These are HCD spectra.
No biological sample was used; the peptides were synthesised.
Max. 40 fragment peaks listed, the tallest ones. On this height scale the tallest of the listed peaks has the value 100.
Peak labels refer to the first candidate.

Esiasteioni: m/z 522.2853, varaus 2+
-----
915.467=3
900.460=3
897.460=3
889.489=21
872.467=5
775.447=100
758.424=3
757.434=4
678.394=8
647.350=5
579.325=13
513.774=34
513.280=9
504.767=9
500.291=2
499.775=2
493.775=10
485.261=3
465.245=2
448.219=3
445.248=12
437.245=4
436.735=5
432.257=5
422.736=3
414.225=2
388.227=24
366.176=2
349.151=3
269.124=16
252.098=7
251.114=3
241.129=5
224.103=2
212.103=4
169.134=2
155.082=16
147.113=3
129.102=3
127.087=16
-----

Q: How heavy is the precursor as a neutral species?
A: 1042.556 Da, where the mass equals 2 times (m/z − 1.00728).

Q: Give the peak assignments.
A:
147.113,y1 +K
432.257,y3 +RE
579.325,y4 +F
678.394,y5 +V
775.447,y6 +P
388.227,y6++
889.489,y7 +N
445.248,y7++
493.775,y8++ +P
155.082,b2 +GP
269.124,b3 +N
366.176,b4 +P
465.245,b5 +V
897.460,b8 +FRE
129.102,y1-H2O
757.434,y6-H2O
758.424,y6-NH3
872.467,y7-NH3
436.735,y7-NH3++
485.261,y8-NH3++
251.114,b3-H2O
252.098,b3-NH3
349.151,b4-NH3
448.219,b5-NH3
127.087,a2
241.129,a3
513.280,precursor-H2O++
513.774,precursor-NH3++
212.103,internal-PN

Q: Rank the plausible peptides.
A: GPNPVFREK, very strong, 99%